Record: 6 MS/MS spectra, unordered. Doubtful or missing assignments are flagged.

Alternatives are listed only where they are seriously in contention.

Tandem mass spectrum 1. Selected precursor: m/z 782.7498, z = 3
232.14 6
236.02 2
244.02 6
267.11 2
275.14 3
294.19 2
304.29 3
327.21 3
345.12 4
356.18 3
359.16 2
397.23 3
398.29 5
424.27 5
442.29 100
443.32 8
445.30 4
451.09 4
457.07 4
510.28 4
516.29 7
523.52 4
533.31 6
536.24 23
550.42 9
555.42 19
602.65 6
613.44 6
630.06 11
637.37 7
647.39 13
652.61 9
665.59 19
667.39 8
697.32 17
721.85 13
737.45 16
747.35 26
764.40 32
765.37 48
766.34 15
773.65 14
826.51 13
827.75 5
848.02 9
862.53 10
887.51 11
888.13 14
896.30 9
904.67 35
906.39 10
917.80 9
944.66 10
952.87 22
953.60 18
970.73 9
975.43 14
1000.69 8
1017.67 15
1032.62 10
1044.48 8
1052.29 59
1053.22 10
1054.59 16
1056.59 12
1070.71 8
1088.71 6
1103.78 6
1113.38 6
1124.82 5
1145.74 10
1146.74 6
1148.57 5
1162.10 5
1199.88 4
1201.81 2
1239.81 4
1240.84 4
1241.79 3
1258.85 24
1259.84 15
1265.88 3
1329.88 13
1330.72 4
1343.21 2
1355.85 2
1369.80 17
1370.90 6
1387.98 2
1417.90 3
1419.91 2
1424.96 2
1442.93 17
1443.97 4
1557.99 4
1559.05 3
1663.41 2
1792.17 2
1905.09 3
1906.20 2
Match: (cam)-SVYEPLQTGLIAIDSM(ox)IPIGR
Conf.: 0.70
Lower-ranked matches: another sequence or form [0.30]
Assignments: y2+ 232.14 | y4+ 442.29 | y5+ 555.42 | y8+ 904.67 | y9+ 1017.67 | y10+ 1088.71 | y11+ 1201.81 | y17++ 906.39 | y18++ 970.73 | y19++ 1052.29 | b8+ 975.43 | b9+ 1032.62 | b10+ 1145.74 | b11+ 1258.85 | b11++ 630.06 | b12+ 1329.88 | b12++ 665.59 | b13+ 1442.93 | b13++ 721.85 | b14+ 1557.99 | b16+ 1792.17 | b17+ 1905.09 | y9-NH3+ 1000.69 | y10-H2O+ 1070.71 | b11-H2O+ 1240.84 | b13-H2O+ 1424.96 | y8-NH3+ or b16-H2O++ 887.51 | y4+ 13C 443.32 | b10+ 13C 1146.74 | b11+ 13C 1259.84 | b12+ 13C 1330.72 | b13+ 13C 1443.97 | b14+ 13C 1559.05 | b17+ 13C 1906.20

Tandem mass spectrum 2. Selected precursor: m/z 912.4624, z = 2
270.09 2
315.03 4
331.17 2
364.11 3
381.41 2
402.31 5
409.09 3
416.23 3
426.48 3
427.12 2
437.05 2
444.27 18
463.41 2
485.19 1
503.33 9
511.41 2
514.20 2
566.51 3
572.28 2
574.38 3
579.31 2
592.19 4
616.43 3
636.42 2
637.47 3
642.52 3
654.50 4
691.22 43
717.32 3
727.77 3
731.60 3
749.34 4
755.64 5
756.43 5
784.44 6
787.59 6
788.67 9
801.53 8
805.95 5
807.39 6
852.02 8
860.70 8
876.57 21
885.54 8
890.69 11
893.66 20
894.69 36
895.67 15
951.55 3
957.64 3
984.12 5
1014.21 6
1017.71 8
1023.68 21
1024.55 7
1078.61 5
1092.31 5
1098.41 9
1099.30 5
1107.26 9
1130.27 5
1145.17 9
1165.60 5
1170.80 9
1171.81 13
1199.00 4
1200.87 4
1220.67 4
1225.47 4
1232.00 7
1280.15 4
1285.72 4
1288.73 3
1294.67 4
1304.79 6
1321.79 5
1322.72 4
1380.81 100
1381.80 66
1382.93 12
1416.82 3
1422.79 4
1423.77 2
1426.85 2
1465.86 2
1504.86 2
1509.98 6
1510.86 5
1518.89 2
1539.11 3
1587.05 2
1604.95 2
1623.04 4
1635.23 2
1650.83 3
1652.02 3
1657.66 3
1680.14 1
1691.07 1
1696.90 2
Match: none found

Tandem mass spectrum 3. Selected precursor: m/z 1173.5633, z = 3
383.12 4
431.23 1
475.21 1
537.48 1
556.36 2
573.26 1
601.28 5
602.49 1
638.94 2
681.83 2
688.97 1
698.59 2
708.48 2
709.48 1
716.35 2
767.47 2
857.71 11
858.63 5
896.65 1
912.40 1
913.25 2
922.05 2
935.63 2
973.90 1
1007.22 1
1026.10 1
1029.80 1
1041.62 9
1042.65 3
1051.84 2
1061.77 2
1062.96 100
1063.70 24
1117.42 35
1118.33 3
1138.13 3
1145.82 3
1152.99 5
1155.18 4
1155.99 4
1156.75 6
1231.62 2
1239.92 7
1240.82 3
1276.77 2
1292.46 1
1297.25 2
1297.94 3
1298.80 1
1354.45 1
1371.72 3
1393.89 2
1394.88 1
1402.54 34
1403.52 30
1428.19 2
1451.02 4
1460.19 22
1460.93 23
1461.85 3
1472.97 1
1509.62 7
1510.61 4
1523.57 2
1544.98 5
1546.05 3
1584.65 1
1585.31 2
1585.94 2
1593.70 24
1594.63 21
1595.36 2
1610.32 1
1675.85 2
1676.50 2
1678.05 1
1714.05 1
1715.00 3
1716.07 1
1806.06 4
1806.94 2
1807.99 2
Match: GIYPAVDPLDSTSTM(ox)LQPQIVGEEH(cam)YETAQR
Conf.: 0.15
Lower-ranked matches: GIYPAVDPLDSTSTM(ox)LQPQIVGEE(cam)HYETAQR [0.10]; GIYPAVDPLDSTSTM(ox)LQPQIVGE(cam)EHYETAQR [0.10]; another sequence or form [0.65]
The doubt is over which residue is modified.
Assignments for the leading candidate: y14++ 857.71 | y17++ 1051.84 | y19++ 1145.82 | y21++ 1239.92 | y24++ 1402.54 | y26++ 1509.62 | y27++ 1544.98 | y28++ 1593.70 | y28+++ 1062.96 | b6+ 601.28 | b7+ 716.35 | b10+ 1041.62 | b17+ 1806.06 | b20-H2O++ 1063.70 | b10+ 13C 1042.65 | b17+ 13C 1806.94

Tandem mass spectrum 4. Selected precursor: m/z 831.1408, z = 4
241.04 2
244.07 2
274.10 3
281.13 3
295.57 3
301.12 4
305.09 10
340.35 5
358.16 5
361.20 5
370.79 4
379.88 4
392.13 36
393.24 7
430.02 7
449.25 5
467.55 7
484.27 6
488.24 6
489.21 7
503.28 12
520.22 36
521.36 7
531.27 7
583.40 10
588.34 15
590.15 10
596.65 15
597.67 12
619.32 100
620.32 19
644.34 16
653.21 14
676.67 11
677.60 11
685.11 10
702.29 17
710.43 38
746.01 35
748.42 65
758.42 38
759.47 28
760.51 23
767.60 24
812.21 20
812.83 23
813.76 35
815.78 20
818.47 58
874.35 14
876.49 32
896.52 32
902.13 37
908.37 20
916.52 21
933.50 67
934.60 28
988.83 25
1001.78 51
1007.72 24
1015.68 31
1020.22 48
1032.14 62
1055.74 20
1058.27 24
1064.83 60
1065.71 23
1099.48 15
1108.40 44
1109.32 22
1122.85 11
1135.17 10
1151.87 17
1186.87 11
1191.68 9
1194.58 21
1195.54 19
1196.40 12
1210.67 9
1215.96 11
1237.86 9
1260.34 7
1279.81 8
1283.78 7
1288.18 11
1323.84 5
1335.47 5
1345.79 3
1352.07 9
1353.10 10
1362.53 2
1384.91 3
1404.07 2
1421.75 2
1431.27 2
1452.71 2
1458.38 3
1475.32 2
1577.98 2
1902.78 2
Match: DIENQYE(cam)TQITQIEHEVSSSGQEVQSSAK
Conf.: 0.20
Lower-ranked matches: DIENQYETQITQIEH(cam)EVSSSGQEVQSSAK [0.20]; DIENQYETQITQIE(cam)HEVSSSGQEVQSSAK [0.15]; DIENQYETQITQIEHE(cam)VSSSGQEVQSSAK [0.15]; another sequence or form [0.30]
The doubt is over which residue is modified.
Assignments for the leading candidate: y3+ 305.09 | y4+ 392.13 | y5+ 520.22 | y6+ 619.32 | y7+ 748.42 | y8+ 876.49 | y9+ 933.50 | y9++ 467.55 | y10+ 1020.22 | y12+ 1194.58 | y18+++ 644.34 | y21+++ 758.42 | y24+++ 908.37 | y26+++ 988.83 | y27+++ 1032.14 | b3+ 358.16 | b17++ 1064.83 | b18++ 1108.40 | b19++ 1151.87 | b23++ 1352.07 | y5-NH3+ 503.28 | y9-NH3+ 916.52 | b17-H2O++ 1055.74 | b18-NH3++ or b18-H2O++ 1099.48 | y22++ or b20-NH3++ 1186.87 | y4+ 13C 393.24 | y5+ 13C 521.36 | y6+ 13C 620.32 | y9+ 13C 934.60 | y12+ 13C 1195.54

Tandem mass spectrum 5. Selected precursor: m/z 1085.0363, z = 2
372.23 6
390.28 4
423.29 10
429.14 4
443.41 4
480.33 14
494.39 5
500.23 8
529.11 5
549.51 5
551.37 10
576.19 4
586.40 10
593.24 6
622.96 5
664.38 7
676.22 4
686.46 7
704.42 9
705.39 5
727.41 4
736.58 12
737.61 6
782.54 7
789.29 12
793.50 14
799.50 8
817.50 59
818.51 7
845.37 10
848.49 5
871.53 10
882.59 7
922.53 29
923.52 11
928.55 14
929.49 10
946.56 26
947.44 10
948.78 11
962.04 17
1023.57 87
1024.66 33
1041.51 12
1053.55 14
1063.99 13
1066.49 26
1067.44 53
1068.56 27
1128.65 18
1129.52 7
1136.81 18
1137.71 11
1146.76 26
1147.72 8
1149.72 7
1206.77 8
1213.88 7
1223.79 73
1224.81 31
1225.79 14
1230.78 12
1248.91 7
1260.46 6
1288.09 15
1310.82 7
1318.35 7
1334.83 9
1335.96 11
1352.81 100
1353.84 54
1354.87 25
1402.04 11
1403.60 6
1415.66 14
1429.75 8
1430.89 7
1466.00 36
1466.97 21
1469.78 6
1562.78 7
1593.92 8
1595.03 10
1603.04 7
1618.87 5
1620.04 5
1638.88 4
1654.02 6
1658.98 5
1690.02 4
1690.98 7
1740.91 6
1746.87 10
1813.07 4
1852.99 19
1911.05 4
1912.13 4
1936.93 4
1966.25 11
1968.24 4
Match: ADLEM(ox)QIESLTE(cam)ELAYLK
Conf.: 0.30
Lower-ranked matches: ADLEM(ox)QIESLTEELAYLK(cam) [0.25]; ADLEM(ox)QIESLTEE(cam)LAYLK [0.10]; another sequence or form [0.35]
The doubt is over which residue is modified.
Assignments for the leading candidate: y3+ 423.29 | y4+ 494.39 | y6+ 736.58 | y7+ 922.53 | y8+ 1023.57 | y9+ 1136.81 | y10+ 1223.79 | y11+ 1352.81 | y12+ 1466.00 | y13+ 1593.92 | y14+ 1740.91 | b4+ 429.14 | b5+ 576.19 | b6+ 704.42 | b7+ 817.50 | b8+ 946.56 | b10+ 1146.76 | b13+ 1562.78 | b15+ 1746.87 | y10-NH3+ 1206.77 | y11-H2O+ 1334.83 | y15-NH3+ 1852.99 | b6-H2O+ 686.46 | b7-H2O+ 799.50 | b8-H2O+ 928.55 | b10-H2O+ 1128.65 | b11-NH3+ 1230.78 | b12-H2O+ 1415.66 | b14-NH3+ 1658.98 | b6+ 13C 705.39 | y6+ 13C 737.61 | b7+ 13C 818.51 | y7+ 13C 923.52 | b8+ 13C 947.44 | y8+ 13C 1024.66 | y9+ 13C 1137.71 | b10+ 13C 1147.72 | y10+ 13C 1224.81 | y11+ 13C 1353.84 | y12+ 13C 1466.97

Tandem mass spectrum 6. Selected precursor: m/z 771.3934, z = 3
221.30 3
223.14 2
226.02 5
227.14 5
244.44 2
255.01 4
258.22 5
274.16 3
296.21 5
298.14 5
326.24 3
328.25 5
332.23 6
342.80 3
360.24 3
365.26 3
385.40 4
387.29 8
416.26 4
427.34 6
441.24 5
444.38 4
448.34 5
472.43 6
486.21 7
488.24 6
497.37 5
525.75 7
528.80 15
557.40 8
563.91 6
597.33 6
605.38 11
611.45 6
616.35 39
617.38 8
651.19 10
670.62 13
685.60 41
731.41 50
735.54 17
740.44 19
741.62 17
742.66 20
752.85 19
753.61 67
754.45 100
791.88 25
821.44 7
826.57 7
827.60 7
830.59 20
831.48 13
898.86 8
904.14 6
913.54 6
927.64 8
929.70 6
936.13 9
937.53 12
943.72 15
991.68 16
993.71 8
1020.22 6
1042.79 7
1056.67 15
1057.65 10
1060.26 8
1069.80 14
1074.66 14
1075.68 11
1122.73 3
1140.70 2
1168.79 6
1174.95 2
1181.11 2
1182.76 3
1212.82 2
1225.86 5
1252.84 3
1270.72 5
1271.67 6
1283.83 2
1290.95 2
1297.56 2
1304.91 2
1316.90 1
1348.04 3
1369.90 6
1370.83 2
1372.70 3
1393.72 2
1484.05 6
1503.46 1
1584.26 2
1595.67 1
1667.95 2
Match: (cam)-M(ox)PTFFETFPVVLVDGDGIVR
Conf.: 0.45
Lower-ranked matches: M(ox)PTFFE(cam)TFPVVLVDGDGIVR [0.25]; another sequence or form [0.30]
The doubt is over which residue is modified.
Assignments for the leading candidate: y3+ 387.29 | y4+ 444.38 | y6+ 616.35 | y7+ 731.41 | y8+ 830.59 | y9+ 943.72 | y9++ 472.43 | y10+ 1042.79 | b6+ 826.57 | b7+ 927.64 | b8+ 1074.66 | b10+ 1270.72 | b11+ 1369.90 | b11++ 685.60 | b13++ 791.88 | b18++ 1020.22 | b19++ 1069.80 | b8-H2O+ 1056.67 | y6+ 13C 617.38 | y8+ 13C 831.48 | b8-H2O+ 13C 1057.65 | b8+ 13C 1075.68 | b11+ 13C 1370.83

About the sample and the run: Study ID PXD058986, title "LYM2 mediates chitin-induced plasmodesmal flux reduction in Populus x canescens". The origin of the sample is Populus tremula x Populus alba. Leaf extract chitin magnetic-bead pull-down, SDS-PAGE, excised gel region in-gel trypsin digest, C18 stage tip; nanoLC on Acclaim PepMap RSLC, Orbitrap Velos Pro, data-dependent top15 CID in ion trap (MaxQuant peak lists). The protein sample was treated with trypsin for digestion. Spectra were acquired on LTQ Orbitrap Velos. Fragment m/z values are accurate only to about 0.5.